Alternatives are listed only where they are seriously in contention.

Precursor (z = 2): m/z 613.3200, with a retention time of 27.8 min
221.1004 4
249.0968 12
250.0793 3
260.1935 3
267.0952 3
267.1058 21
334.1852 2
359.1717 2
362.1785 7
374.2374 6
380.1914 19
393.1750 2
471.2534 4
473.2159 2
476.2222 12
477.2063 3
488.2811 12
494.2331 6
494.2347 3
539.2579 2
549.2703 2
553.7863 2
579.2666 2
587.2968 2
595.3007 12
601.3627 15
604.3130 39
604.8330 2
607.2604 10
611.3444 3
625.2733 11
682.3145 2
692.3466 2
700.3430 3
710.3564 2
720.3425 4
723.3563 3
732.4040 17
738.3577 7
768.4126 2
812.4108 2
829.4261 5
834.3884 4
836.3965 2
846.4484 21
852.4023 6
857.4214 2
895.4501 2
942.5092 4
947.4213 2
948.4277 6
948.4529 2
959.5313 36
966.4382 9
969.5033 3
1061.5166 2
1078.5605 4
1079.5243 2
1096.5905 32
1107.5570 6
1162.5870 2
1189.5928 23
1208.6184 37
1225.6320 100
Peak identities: {"y(2)": 260.1935, "y(3)": 374.2374, "y(4)": 488.2811, "y(5)": 601.3627, "y(6)": 732.4040, "y(7)": 846.4484, "y(8)": 959.5313, "y(9)": 1096.5905, "b(2)": 267.1058, "b(3)": 380.1914, "b(4)": 494.2347, "b(5)": 625.2733, "b(6)": 738.3577, "b(7)": 852.4023, "b(8)": 966.4382, "b(9)": 1079.5243, "y(4)-NH3": 471.2534, "y(7)-NH3": 829.4261, "y(8)-NH3": 942.5092, "b(2)-H2O": 249.0968, "b(3)-H2O": 362.1785, "b(4)-H2O": 476.2222, "b(4)-NH3": 477.2063, "b(5)-H2O": 607.2604, "b(6)-H2O": 720.3425, "b(7)-H2O": 834.3884, "b(8)-H2O": 948.4277, "b(9)-H2O": 1061.5166, "p-H2O++": 604.3130, "p": 1225.6320, "int LNM": 359.1717, "int NMLN": 473.2159}
Proposed sequence: EHLNMLNNLK, 99%
Elemental formula: C52H88N16O16S
Theoretical neutral mass: 1224.6285 Da
Error: -2.5 ppm
Cleavages seen: 9 of 9
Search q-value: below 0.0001
Protein: Sec translocon accessory complex subunit YajC (CCNA_02071, A0A0H3CB17)
Position in protein: 37-46
Species: Caulobacter vibrioides

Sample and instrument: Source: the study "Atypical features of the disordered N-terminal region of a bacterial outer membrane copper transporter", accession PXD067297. Species sampled: Caulobacter vibrioides NA1000. Sample details: strain: NA1000; medium: PYE. The digest was prepared with trypsin. Instrument | timsTOF Pro.